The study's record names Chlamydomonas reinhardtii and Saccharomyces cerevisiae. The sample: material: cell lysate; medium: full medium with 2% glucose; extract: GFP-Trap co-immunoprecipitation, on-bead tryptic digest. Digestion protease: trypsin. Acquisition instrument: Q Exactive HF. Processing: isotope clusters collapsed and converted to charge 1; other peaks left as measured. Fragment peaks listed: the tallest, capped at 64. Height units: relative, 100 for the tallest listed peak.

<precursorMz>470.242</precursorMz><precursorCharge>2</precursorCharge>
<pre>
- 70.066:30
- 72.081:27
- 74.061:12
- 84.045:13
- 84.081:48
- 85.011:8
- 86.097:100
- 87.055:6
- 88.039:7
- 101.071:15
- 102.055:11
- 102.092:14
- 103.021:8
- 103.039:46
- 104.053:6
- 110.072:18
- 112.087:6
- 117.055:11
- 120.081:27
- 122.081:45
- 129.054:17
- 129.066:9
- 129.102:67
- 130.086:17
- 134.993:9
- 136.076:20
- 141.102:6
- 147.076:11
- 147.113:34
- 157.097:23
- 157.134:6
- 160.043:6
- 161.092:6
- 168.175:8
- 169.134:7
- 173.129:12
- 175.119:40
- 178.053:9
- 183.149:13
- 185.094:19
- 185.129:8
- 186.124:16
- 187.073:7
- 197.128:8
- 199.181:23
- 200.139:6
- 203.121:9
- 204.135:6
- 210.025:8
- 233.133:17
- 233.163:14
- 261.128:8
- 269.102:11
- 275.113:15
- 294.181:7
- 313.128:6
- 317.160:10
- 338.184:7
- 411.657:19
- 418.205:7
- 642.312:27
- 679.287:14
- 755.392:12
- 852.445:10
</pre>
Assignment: SPISGYSTK
Certainty: 99%
Mods: none
Elemental formula: C41H66N10O15
Share of listed intensity explained: 39%
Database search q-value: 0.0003
Protein: tRNA threonylcarbamoyladenosine dehydratase 1 (TCD1, P38756)
Organism: Saccharomyces cerevisiae
Neutral mass: 938.469 Da
Order taken from the database: S4-T8
Annotated peaks:
<pre>
- 70.066:30 = Imm-P
- 72.081:27 = unknown
- 74.061:12 = Imm-T
- 84.045:13 = unknown
- 84.081:48 = Imm-K-NH3
- 85.011:8 = unknown
- 86.097:100 = Imm-L/I
- 87.055:6 = unknown
- 88.039:7 = unknown
- 101.071:15 = unknown
- 102.055:11 = unknown
- 102.092:14 = unknown
- 103.021:8 = unknown
- 103.039:46 = unknown
- 104.053:6 = unknown
- 110.072:18 = unknown
- 112.087:6 = unknown
- 117.055:11 = unknown
- 120.081:27 = unknown
- 122.081:45 = unknown
- 129.054:17 = unknown
- 129.066:9 = unknown
- 129.102:67 = y1-H2O
- 130.086:17 = y1-NH3
- 134.993:9 = unknown
- 136.076:20 = Imm-Y
- 141.102:6 = unknown
- 147.076:11 = unknown
- 147.113:34 = y1
- 157.097:23 = a2
- 157.134:6 = unknown
- 160.043:6 = unknown
- 161.092:6 = unknown
- 168.175:8 = unknown
- 169.134:7 = unknown
- 173.129:12 = unknown
- 175.119:40 = unknown
- 178.053:9 = unknown
- 183.149:13 = unknown
- 185.094:19 = b2
- 185.129:8 = unknown
- 186.124:16 = unknown
- 187.073:7 = unknown
- 197.128:8 = unknown
- 199.181:23 = unknown
- 200.139:6 = unknown
- 203.121:9 = unknown
- 204.135:6 = unknown
- 210.025:8 = unknown
- 233.133:17 = unknown
- 233.163:14 = unknown
- 261.128:8 = unknown
- 269.102:11 = unknown
- 275.113:15 = unknown
- 294.181:7 = unknown
- 313.128:6 = unknown
- 317.160:10 = unknown
- 338.184:7 = unknown
- 411.657:19 = unknown
- 418.205:7 = unknown
- 642.312:27 = y6
- 679.287:14 = unknown
- 755.392:12 = y7
- 852.445:10 = y8
</pre>